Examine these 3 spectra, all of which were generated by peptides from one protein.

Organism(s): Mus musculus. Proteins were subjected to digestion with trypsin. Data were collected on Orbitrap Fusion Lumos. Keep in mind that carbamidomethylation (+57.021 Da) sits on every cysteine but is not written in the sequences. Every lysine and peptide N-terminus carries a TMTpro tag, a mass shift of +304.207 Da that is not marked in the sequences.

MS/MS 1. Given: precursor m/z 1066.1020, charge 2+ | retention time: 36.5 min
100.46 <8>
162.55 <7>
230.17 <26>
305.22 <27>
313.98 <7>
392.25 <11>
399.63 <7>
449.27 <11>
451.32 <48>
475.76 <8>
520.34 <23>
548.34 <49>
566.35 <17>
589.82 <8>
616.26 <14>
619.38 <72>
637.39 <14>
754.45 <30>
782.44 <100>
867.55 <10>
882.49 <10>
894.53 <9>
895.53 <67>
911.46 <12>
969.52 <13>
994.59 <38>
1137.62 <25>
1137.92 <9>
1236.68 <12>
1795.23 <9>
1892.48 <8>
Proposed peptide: SGVAYIVAPSGSTADK
Confidence: 99%
Matched peaks: b5 at 782.44, b4 at 619.38, b6 at 895.53, b3 at 548.34, y1 at 451.32, b7 at 994.59, a5 at 754.45, tag ion at 305.22, y9 at 1137.62, a3 at 520.34, y2 at 566.35, y3 at 637.39, y7 at 969.52, y10 at 1236.68, b2 at 449.27, b1 at 392.25, y6 at 882.49

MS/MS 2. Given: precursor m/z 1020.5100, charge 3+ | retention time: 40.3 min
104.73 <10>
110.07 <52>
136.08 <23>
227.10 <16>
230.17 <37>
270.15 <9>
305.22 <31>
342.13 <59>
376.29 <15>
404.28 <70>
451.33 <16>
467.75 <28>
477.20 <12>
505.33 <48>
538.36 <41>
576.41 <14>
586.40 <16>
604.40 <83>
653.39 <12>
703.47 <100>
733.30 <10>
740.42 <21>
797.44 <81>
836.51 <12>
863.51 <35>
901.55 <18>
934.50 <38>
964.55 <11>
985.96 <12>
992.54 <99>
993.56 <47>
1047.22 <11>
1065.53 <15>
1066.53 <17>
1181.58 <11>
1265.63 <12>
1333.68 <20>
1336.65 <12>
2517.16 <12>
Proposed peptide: VTVVCEPEDYAGVAAEMHGSDSK
Confidence: 99%
Matched peaks: b4 at 703.47, b6 at 992.54, b3 at 604.40, y5 at 797.44, b1 at 404.28, int(PED) at 342.13, immonium H at 110.07, b2 at 505.33, y2 at 538.36, y6 at 934.50, b5 at 863.51, tag ion at 305.22, y6²⁺ at 467.75, immonium Y at 136.08, y4 at 740.42, b9 at 1333.68, y7 isotope at 1066.53, y1 at 451.33, b3-H2O at 586.40, int(EP) at 227.10, y7 at 1065.53, a1 at 376.29, a3 at 576.41, y3 at 653.39, y10 at 1336.65, y16²⁺ at 985.96, y9 at 1265.63, a6 at 964.55

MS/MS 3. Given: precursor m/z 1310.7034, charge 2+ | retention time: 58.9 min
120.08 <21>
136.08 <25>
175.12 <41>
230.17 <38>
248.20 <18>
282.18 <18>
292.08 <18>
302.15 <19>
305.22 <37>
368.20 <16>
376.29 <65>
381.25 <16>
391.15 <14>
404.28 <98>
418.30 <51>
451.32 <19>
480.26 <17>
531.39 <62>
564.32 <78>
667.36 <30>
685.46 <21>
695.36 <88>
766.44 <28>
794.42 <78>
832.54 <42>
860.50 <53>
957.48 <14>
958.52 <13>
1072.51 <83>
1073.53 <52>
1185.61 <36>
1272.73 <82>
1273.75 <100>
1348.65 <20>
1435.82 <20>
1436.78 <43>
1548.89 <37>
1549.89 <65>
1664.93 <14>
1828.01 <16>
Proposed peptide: VCMVYDLYPTLTPLAVAYAR
Confidence: 99%
Matched peaks: b1 at 404.28, b3 at 695.36, b6 at 1072.51, y12 at 1272.73, b2 at 564.32, b4 at 794.42, y14 isotope at 1549.89, a1 at 376.29, y8 at 860.50, y1 at 175.12, y14 at 1548.89, tag ion at 305.22, b7 at 1185.61, a3 at 667.36, y14-NH3²⁺ at 766.44, immonium Y at 136.08, b8 at 1348.65, y13 at 1435.82, int(CM) at 292.08, int(PLA) at 282.18, y4 at 480.26, int(PLAV) at 381.25, int(CMV) at 391.15, b5 at 957.48

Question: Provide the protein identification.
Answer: Bifunctional purine biosynthesis protein ATIC (Atic, Q9CWJ9).

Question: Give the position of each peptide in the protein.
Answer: VTVVCEPEDYAGVAAEMHGSDSK (142-164), VCMVYDLYPTLTPLAVAYAR (286-305), SGVAYIVAPSGSTADK (554-569).

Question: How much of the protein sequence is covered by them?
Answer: 10% coverage, from 59 of 592 residues.